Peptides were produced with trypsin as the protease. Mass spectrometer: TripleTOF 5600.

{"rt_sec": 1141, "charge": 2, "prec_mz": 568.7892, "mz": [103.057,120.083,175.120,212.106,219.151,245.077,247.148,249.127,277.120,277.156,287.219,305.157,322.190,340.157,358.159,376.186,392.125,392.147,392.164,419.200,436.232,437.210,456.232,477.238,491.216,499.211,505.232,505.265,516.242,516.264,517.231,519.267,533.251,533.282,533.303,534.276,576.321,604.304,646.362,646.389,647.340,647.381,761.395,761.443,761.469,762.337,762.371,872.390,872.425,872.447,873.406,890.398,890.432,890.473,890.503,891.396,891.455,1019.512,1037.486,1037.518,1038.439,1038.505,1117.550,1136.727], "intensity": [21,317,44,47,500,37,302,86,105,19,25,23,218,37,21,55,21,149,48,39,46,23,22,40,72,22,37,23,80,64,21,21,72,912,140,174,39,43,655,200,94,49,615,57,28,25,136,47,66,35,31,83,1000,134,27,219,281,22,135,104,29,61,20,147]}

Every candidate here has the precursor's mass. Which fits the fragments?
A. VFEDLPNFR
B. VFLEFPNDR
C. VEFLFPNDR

Candidate A: VFEDLPNFR.

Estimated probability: 0.99
Peak assignments:
120.083,imm. F
175.120,y1
212.106,internal PN
219.151,a2
245.077,internal ED
247.148,b2
249.127,internal FE-CO
277.120,internal FE
305.157,y2-NH3
322.190,y2
376.186,b3
392.147,internal FED
419.200,y3-NH3
436.232,y3
437.210,y7-NH3^2+
491.216,b4
505.232,internal FEDL
516.264,y4-NH3
533.282,y4
604.304,b5
646.362,y5
761.395,y6
872.425,y7-H2O
873.406,y7-NH3
890.432,y7
1019.512,y8-H2O
1037.518,y8